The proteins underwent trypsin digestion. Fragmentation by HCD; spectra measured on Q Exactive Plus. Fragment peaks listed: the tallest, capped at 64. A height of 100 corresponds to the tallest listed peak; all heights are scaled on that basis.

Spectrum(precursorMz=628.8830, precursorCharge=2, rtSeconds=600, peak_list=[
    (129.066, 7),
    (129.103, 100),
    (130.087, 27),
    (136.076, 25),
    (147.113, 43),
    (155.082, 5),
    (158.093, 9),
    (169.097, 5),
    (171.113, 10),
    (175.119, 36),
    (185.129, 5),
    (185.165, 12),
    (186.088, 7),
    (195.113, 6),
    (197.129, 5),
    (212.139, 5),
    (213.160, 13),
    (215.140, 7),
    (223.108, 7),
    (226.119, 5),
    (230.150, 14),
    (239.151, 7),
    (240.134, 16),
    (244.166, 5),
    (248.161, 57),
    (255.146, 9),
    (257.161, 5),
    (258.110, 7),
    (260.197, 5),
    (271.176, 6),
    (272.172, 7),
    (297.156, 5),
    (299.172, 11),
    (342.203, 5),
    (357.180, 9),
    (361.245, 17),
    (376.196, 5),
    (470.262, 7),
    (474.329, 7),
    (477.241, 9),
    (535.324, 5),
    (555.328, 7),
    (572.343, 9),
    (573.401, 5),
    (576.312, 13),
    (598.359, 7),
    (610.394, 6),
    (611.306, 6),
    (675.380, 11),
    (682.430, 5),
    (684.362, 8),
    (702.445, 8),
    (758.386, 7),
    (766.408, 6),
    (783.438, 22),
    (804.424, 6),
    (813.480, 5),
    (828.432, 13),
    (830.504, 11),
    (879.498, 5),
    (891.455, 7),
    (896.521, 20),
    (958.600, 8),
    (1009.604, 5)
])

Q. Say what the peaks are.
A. y1 (147.11); y2 (248.16); y3 (361.25); y4 (474.33); y5 (573.40); y6 (702.45); y7 (830.50); y8 (958.60); y10^2 (572.34); b2 (171.11); b3 (299.17); b5 (555.33); b7 (783.44); b8 (896.52); b9 (1009.60); y1-18 (129.10); y1-17 (130.09); y2-18 (230.15); y7-17 (813.48); b7-17 (766.41); b8-17 (879.50); a3 (271.18); int. GQ-28 (158.09); int. VI-28 (185.17); int. GQ (186.09); int. IT-18 (197.13); int. VI (213.16); int. IT (215.14); int. QK (257.16); int. QE (258.11); int. EVI (342.20); int. QEV (357.18); int. QEVI (470.26)

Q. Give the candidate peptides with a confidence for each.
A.
#1 LGQKQEVIITK 0.99

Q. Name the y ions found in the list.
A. y1, y2, y3, y4, y5, y6, y7, y8 and y10.

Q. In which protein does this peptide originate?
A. Helicase-like transcription factor (HLTF, Q14527), residues 949 to 959.

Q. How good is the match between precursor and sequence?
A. The theoretical value, m/z 628.8823, yields a relative error of +1.2 ppm.